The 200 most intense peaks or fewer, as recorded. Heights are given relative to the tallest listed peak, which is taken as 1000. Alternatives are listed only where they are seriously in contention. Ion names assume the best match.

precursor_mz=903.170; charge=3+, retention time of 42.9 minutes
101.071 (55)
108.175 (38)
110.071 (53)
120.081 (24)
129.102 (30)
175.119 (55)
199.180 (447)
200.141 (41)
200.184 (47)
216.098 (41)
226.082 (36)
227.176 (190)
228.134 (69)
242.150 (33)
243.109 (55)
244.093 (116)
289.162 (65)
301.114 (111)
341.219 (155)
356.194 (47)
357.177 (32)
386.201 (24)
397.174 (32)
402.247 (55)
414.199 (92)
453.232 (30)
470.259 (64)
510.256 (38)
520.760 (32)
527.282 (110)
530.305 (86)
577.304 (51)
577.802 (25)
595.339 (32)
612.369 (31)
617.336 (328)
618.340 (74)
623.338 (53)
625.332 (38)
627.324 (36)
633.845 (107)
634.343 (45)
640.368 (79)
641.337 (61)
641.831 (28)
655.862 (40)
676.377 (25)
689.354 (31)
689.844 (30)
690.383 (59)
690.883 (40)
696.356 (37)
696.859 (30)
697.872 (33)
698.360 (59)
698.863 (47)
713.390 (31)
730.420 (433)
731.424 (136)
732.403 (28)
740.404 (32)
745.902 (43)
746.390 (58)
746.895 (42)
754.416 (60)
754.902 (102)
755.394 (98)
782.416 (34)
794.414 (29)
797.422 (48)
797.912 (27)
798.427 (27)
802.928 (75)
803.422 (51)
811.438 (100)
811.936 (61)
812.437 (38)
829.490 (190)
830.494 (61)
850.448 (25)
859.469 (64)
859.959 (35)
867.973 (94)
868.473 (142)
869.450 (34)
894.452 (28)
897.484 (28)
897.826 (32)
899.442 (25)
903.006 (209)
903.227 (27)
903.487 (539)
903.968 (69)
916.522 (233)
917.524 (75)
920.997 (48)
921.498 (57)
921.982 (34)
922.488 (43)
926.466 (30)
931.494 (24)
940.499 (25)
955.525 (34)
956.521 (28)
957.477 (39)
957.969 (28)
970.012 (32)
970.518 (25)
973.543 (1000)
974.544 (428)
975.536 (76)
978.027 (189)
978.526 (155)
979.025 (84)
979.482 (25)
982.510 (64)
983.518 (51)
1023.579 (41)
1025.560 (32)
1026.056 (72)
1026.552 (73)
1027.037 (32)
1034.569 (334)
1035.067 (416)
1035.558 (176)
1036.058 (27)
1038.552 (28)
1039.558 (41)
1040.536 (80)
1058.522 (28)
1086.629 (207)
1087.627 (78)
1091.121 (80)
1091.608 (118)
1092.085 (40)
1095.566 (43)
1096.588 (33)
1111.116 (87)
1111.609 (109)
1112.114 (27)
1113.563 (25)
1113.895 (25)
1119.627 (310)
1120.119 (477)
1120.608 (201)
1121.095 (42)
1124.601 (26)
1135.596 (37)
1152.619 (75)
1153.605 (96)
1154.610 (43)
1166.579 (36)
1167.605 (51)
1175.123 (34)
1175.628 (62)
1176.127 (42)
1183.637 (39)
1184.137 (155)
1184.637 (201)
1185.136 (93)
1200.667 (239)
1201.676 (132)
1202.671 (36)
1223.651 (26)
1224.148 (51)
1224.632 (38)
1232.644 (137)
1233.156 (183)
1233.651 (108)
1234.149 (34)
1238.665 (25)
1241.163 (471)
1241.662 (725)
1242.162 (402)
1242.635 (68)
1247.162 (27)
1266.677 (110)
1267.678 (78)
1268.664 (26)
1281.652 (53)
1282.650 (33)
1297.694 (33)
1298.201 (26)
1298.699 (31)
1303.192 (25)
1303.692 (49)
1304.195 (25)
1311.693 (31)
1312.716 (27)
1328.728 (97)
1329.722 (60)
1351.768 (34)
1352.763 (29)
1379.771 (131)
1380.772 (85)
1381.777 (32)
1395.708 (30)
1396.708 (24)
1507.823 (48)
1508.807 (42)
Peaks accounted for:
mz,ion
175.119,y1 +R
289.162,y2 +N
402.247,y3 +I
530.305,y4 +Q
617.336,y5 +S
730.420,y6 +L
829.490,y7 +V
916.522,y8 +S
973.543,y9 +G
1086.629,y10 +L
1200.667,y11 +N
1328.728,y12 +Q
920.997,y16++
978.027,y17++ +N
1034.569,y18++ +L
1091.121,y19++ +I
1119.627,y20++ +G
1184.137,y21++ +E
1241.163,y22++ +N
1297.694,y23++ +I
227.176,b2 +LI
341.219,b3 +N
470.259,b4 +E
527.282,b5 +G
640.368,b6 +I
1266.677,b11
633.845,b11++
1379.771,b12 +I
690.383,b12++
1507.823,b13 +Q
754.416,b13++
811.438,b14++ +N
867.973,b15++ +L
713.390,y6-NH3
955.525,y9-H2O
1183.637,y11-NH3
1311.693,y12-NH3
655.862,y12-H2O++
1025.560,y18-H2O++
1026.056,y18-NH3++
1111.116,y20-NH3++
1175.123,y21-H2O++
1175.628,y21-NH3++
1232.644,y22-NH3++
453.232,b4-NH3
510.256,b5-NH3
623.338,b6-NH3
625.332,b11-NH3++
745.902,b13-NH3++
802.928,b14-NH3++
859.469,b15-NH3++
931.494,b17-NH3++
199.180,a2
612.369,a6
1351.768,a12
897.484,precursor-NH3+++
200.141,int IN-CO
216.098,int SQ
226.082,int NE-H2O
228.134,int IN
242.150,int IQ
243.109,int QN
244.093,int NE
301.114,int NEG
356.194,int NIQ
357.177,int INE
414.199,int INEG
101.071,imm(Q)
200.184,a2 13C
618.340,y5 13C
634.343,b11++ 13C
690.883,b12++ 13C
731.424,y6 13C
811.936,b14++ 13C
812.437,b14++ 13C2
830.494,y7 13C
868.473,b15++ 13C
897.826,precursor-NH3+++ 13C
917.524,y8 13C
921.498,y16++ 13C
956.521,y9-H2O 13C
974.544,y9 13C
978.526,y17++ 13C
979.025,y17++ 13C2
1026.552,y18-NH3++ 13C
1035.067,y18++ 13C
1087.627,y10 13C
1111.609,y20-NH3++ 13C
1112.114,y20-NH3++ 13C2
1120.119,y20++ 13C
1176.127,y21-NH3++ 13C
1184.637,y21++ 13C
1185.136,y21++ 13C2
1201.676,y11 13C
1202.671,y11 13C2
1233.156,y22-NH3++ 13C
1233.651,y22-NH3++ 13C2
1234.149,y22-NH3++ 13C3
1241.662,y22++ 13C
1242.162,y22++ 13C2
1267.678,b11 13C
1298.201,y23++ 13C
1298.699,y23++ 13C2
1329.722,y12 13C
1352.763,a12 13C
1380.772,b12 13C
1381.777,b12 13C2
Best candidate: LINEGILNRENIQNLGSVLSQINR, probability 75%; LINEGILNRENLQNLGSVLSQINR, probability 20%
The sequence fits with Ile and with Leu.

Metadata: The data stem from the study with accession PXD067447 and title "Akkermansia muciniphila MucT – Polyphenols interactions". Organism(s): Akkermansia muciniphila ATCC BAA-835. Conditions of this sample: strain: MucT (ATCC BAA-835); material: cells; medium: basal medium; treatment: vehicle control; time: 12 h. Protein cleavage by trypsin. MS/MS on Orbitrap Exploris 480, fragmentation by HCD.